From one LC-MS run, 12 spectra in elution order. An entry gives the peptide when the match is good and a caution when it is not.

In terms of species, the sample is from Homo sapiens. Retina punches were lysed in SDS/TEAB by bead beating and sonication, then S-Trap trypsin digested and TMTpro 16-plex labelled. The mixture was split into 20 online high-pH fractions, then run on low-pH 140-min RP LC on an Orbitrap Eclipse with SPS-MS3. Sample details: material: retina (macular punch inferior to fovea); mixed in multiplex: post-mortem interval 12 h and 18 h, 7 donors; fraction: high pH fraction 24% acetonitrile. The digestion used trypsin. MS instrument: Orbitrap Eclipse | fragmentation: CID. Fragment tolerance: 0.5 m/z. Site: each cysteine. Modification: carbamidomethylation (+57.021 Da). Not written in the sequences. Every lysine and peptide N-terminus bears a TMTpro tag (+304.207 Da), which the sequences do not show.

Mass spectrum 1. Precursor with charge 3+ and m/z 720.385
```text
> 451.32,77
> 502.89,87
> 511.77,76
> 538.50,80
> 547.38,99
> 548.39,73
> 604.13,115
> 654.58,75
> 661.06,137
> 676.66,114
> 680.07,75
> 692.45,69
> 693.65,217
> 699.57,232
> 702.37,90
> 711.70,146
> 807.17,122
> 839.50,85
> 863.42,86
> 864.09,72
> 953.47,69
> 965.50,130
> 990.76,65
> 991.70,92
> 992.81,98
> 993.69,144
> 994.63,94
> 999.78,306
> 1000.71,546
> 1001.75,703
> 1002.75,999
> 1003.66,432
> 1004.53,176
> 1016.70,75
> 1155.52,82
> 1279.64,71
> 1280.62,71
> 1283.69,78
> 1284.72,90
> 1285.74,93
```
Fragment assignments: 502.89 -> y(6)^2+; 604.13 -> y(8)^2+ +MA; 661.06 -> y(9)^2+ +N; 807.17 -> y(11)^2+ +YE; 863.42 -> y(12)^2+ +I; 547.38 -> b(2) +EI; 839.50 -> b(4) +YE; 953.47 -> b(5) +N; 1155.52 -> b(7) +MA; 992.81 -> b(12)^2+; 692.45 -> b(3)-H2O
Rank 1: EIYENMAPGENKR (probable)
Formula: C81[13C]14H153N21[15N]4O29S

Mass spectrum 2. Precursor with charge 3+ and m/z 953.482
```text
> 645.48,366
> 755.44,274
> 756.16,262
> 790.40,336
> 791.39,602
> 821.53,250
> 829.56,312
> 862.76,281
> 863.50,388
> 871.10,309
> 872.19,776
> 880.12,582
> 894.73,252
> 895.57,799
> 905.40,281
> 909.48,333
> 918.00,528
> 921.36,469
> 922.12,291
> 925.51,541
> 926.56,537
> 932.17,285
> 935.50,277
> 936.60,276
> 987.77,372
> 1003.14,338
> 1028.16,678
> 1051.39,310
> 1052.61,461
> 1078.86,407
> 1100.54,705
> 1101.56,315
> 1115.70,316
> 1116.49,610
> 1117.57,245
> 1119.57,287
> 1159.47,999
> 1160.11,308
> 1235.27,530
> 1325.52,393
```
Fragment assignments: 1116.49 -> y(6); 1052.61 -> y(15)^2+; 755.44 -> b(4); 821.53 -> b(12)^2+; 872.19 -> b(13)^2+ +T; 894.73 -> y(12)-H2O^2+ or y(12)-NH3^2+; 1117.57 -> y(6) M+1
Rank 1: LHISPSNMTNQNTPEYM[+15.9949]EK (possible); alternatively LHISPSNM[+15.9949]TNQNTPEYMEK (unlikely)
These differ only in where the modification sits.

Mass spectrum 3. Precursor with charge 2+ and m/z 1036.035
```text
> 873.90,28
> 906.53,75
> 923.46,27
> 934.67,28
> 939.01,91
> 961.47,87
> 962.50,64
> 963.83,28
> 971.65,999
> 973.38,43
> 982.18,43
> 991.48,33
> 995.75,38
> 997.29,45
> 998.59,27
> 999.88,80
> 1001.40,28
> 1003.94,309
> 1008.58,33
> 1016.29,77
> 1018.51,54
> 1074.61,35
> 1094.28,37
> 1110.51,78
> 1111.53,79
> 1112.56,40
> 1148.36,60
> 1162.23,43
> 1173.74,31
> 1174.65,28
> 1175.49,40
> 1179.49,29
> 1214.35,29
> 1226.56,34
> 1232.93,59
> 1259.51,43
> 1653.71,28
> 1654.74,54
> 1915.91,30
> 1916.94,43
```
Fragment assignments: 997.29 -> y(8); 1110.51 -> y(9) +L; 1653.71 -> y(14); 961.47 -> b(6); 1074.61 -> b(7) +L; 962.50 -> b(6) M+1
Rank 1: ISNQVDLSNVCAQYR (possible)

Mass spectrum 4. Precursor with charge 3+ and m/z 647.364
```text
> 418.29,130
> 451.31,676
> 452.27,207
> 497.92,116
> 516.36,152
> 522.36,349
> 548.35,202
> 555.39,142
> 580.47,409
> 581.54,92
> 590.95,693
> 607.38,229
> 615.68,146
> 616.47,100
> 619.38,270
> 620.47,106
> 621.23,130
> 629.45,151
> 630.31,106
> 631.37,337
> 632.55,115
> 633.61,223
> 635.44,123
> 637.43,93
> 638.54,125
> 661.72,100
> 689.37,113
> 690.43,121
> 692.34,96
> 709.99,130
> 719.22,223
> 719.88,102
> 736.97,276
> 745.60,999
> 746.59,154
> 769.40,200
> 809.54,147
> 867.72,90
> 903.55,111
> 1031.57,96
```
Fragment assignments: 451.31 -> y(1) +K; 522.36 -> y(2) +A; 633.61 -> y(8)^2+; 418.29 -> b(1) +L; 903.55 -> b(5); 1031.57 -> b(6) +Q; 516.36 -> b(6)^2+; 580.47 -> b(7)^2+ +Q; 709.99 -> b(9)^2+ +MQ; 745.60 -> b(10)^2+ +A
Rank 1: LEQDLQQMQAK (probable)
Formula: C71[13C]14H144N18[15N]4O26S

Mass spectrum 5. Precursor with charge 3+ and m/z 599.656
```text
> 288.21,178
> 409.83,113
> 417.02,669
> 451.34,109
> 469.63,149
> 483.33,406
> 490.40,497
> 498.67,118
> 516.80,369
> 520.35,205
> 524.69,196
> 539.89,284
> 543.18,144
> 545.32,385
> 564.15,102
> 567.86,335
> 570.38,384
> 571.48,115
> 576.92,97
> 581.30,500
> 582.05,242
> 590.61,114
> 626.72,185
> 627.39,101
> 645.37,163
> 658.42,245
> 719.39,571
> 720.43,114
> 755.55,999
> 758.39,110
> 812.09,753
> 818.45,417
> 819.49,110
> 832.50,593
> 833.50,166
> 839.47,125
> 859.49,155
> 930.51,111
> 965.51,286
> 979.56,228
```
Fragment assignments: 288.21 -> y(2) +LR; 545.32 -> y(4) +QE; 658.42 -> y(5) +L; 818.45 -> y(6) +C; 409.83 -> y(6)^2+; 965.51 -> y(7) +F; 483.33 -> y(7)^2+; 539.89 -> y(8)^2+ +L; 719.39 -> b(4); 832.50 -> b(5) +L; 979.56 -> b(6) +F; 490.40 -> b(6)^2+; 570.38 -> b(7)^2+ +C; 626.72 -> b(8)^2+ +L; 755.55 -> b(10)^2+ +QE; 812.09 -> b(11)^2+ +L; 720.43 -> b(4) M+1; 819.49 -> y(6) M+1; 833.50 -> b(5) M+1
Rank 1: DDLALFCLQELR (confident)
Formula: C73[13C]7H130N18[15N]2O24S

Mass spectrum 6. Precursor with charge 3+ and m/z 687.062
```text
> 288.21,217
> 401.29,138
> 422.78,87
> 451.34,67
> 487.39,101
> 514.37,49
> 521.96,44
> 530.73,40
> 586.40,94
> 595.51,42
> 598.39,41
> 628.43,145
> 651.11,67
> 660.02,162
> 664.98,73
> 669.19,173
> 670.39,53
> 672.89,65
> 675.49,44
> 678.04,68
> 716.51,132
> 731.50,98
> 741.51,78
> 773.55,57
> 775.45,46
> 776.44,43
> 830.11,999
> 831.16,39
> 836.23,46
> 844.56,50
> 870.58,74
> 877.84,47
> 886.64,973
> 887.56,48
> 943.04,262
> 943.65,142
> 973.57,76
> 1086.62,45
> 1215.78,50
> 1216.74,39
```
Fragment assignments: 288.21 -> y(2) +IR; 401.29 -> y(3) +L; 514.37 -> y(4) +I; 628.43 -> y(5) +N; 741.51 -> y(6) +L; 870.58 -> y(7) +E; 1086.62 -> y(9) +SE; 1215.78 -> y(10) +E; 664.98 -> y(11)^2+ +L; 731.50 -> b(4); 844.56 -> b(5) +L; 422.78 -> b(5)^2+; 973.57 -> b(6) +E; 487.39 -> b(6)^2+; 530.73 -> b(7)^2+ +S; 595.51 -> b(8)^2+ +E; 660.02 -> b(9)^2+ +E; 716.51 -> b(10)^2+ +L; 773.55 -> b(11)^2+ +N; 830.11 -> b(12)^2+ +I; 886.64 -> b(13)^2+ +L; 943.04 -> b(14)^2+ +I; 521.96 -> b(7)-H2O^2+; 586.40 -> b(3)-NH3 or b(8)-H2O^2+; 1216.74 -> y(10) M+1
Rank 1: ANLQLESEELNILIR (confident)
Formula: C84[13C]7H156N22[15N]2O29

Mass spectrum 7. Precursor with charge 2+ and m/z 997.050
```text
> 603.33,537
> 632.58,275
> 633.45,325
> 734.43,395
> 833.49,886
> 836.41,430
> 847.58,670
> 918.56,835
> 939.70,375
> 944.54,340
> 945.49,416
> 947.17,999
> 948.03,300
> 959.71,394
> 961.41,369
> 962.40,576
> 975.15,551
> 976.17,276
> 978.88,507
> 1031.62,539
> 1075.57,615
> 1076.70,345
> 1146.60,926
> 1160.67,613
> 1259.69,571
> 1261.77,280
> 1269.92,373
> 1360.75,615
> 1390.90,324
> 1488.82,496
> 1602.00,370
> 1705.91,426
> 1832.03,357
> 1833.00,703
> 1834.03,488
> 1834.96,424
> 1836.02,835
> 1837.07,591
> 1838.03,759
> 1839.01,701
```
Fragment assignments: 603.33 -> y(4); 833.49 -> y(6) +TE; 962.40 -> y(7) +E; 1075.57 -> y(8) +L; 1146.60 -> y(9) +A; 1259.69 -> y(10) +L; 1360.75 -> y(11) +T; 1488.82 -> y(12) +Q; 1602.00 -> y(13) +L; 633.45 -> b(3) +SLQ; 734.43 -> b(4) +T; 847.58 -> b(5) +L; 918.56 -> b(6) +A; 1031.62 -> b(7) +L; 1160.67 -> b(8) +E; 1261.77 -> b(9) +T; 1390.90 -> b(10) +E; 1705.91 -> b(12) +WE; 1076.70 -> y(8) M+1
Rank 1: SLQTLALETEWELR (confident)
Formula: C83[13C]7H146N20[15N]2O28

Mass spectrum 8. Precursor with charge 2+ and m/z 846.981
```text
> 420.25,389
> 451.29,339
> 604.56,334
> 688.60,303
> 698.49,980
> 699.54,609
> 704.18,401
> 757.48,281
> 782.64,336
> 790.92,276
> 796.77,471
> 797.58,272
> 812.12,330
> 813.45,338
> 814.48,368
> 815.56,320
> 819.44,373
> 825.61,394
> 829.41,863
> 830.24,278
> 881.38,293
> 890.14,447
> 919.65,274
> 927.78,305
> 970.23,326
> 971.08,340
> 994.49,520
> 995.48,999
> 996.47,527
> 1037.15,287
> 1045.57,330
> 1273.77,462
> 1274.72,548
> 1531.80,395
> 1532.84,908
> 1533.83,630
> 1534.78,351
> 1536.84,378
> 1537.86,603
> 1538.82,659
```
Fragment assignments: 698.49 -> y(6); 813.45 -> y(7) +D; 1273.77 -> y(11); 420.25 -> b(1) +D; 995.48 -> b(6); 996.47 -> b(6) M+1
Rank 1: DTMVEDLVVLVR (probable)
Formula: C68[13C]7H130N16[15N]2O23S

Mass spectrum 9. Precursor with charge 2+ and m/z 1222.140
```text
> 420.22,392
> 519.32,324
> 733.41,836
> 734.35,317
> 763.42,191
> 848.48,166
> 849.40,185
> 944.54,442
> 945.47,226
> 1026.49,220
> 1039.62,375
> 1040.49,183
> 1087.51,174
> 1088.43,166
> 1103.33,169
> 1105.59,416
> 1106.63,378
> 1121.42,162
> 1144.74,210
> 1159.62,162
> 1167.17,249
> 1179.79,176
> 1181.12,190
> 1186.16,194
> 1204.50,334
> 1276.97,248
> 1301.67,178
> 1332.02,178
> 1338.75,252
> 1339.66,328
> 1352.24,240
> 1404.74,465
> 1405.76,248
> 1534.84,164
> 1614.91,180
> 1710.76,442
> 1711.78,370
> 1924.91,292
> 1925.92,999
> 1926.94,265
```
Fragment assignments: 733.41 -> y(7); 848.48 -> y(8) +D; 1105.59 -> y(11) +GSI; 1404.74 -> y(14) +GLE; 1924.91 -> y(18); 420.22 -> b(1) +D; 519.32 -> b(2) +V; 763.42 -> b(4) +PF; 1039.62 -> b(6) +FE; 1338.75 -> b(9) +GLE; 1710.76 -> b(13); 944.54 -> y(9)-NH3; 1087.51 -> y(11)-H2O; 734.35 -> y(7) M+1; 945.47 -> y(9)-NH3 M+1; 1040.49 -> b(6) M+1; 1405.76 -> y(14) M+1; 1711.78 -> b(13) M+1
Rank 1: DVPFFEGLEGSIDTGITVSR (probable)
Formula: C103[13C]7H172N24[15N]2O36

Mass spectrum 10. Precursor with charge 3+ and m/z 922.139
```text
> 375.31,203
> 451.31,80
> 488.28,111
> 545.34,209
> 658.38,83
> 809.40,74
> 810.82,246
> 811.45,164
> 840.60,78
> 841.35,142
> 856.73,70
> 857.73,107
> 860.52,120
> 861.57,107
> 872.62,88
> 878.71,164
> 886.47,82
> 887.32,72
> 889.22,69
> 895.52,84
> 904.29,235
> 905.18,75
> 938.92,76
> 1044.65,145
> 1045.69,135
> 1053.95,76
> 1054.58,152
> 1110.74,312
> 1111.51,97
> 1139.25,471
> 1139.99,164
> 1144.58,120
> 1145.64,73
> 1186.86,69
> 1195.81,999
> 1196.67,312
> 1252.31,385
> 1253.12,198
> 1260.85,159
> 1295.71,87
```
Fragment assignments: 375.31 -> y(3) +ISR; 488.28 -> y(4) +I; 545.34 -> y(5) +G; 658.38 -> y(6) +L; 1144.58 -> y(10); 895.52 -> y(16)^2+; 810.82 -> b(12)^2+; 860.52 -> b(13)^2+ +V; 1053.95 -> b(16)^2+ +EEE; 1110.74 -> b(17)^2+ +L; 1139.25 -> b(18)^2+ +G; 1195.81 -> b(19)^2+ +I; 1252.31 -> b(20)^2+ +I; 1295.71 -> b(21)^2+ +S; 886.47 -> y(16)-H2O^2+; 1186.86 -> b(19)-H2O^2+; 1145.64 -> y(10) M+1
Rank 1: TYTM[+15.9949]GTGFDVNIVEEELGIISR (probable)
Formula: C115[13C]7H195N27[15N]2O41S

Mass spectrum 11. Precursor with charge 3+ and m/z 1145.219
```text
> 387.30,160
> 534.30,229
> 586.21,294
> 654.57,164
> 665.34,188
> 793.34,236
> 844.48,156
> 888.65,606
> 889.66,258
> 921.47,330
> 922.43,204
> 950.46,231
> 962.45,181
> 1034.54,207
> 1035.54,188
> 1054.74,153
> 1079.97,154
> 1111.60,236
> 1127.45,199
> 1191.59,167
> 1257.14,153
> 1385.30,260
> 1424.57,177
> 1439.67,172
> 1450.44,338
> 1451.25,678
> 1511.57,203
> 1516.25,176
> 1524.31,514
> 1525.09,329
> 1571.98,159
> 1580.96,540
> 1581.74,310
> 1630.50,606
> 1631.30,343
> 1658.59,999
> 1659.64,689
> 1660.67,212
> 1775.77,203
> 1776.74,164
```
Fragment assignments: 387.30 -> y(3) +IVR; 534.30 -> y(4) +F; 665.34 -> y(5) +M; 793.34 -> y(6) +Q; 921.47 -> y(7) +Q; 1034.54 -> y(8) +L; 1775.77 -> y(15); 888.65 -> y(15)^2+; 962.45 -> y(16)^2+ +F; 1127.45 -> y(19)^2+ +DES; 950.46 -> b(6); 1424.57 -> b(10); 1511.57 -> b(11) +S; 1658.59 -> b(12) +F; 1257.14 -> b(20)^2+; 1385.30 -> b(22)^2+ +QQ; 1450.44 -> b(23)^2+ +M; 1524.31 -> b(24)^2+ +F; 1580.96 -> b(25)^2+ +I; 1630.50 -> b(26)^2+ +V; 1191.59 -> b(19)-H2O^2+; 922.43 -> y(7) M+1; 1659.64 -> b(12) M+1; 1776.74 -> y(15) M+1
Rank 1: TNPFGETEDESFPEAEDSLLQQMFIVR (probable)
Formula: C145[13C]7H230N34[15N]2O52S

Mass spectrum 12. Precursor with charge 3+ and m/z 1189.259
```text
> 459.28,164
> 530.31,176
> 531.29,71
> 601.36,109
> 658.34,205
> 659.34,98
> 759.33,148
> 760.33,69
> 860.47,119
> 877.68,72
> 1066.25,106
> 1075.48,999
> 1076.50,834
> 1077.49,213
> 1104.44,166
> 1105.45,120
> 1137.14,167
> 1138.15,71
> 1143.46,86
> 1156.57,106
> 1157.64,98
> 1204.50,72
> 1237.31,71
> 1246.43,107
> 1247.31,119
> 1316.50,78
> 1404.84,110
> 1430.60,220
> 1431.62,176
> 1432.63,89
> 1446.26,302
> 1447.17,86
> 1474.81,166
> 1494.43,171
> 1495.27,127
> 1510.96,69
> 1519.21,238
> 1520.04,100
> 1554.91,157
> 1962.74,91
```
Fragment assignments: 459.28 -> y(5); 530.31 -> y(6) +A; 601.36 -> y(7) +A; 658.34 -> y(8) +G; 759.33 -> y(9) +T; 860.47 -> y(10) +T; 1104.44 -> y(12) +DE; 1246.43 -> y(24)^2+; 1430.60 -> b(9); 877.68 -> b(12)^2+ +PIL; 1519.21 -> b(24)^2+; 1237.31 -> y(24)-H2O^2+; 1066.25 -> b(15)-H2O^2+; 1075.48 -> b(6) or b(15)^2+; 531.29 -> y(6) M+1; 659.34 -> y(8) M+1; 760.33 -> y(9) M+1; 1105.45 -> y(12) M+1; 1431.62 -> b(9) M+1
Rank 1: EWLDNIPEEPILMTYELADETTGAAGGGLR (probable)
Formula: C151[13C]7H246N36[15N]2O53S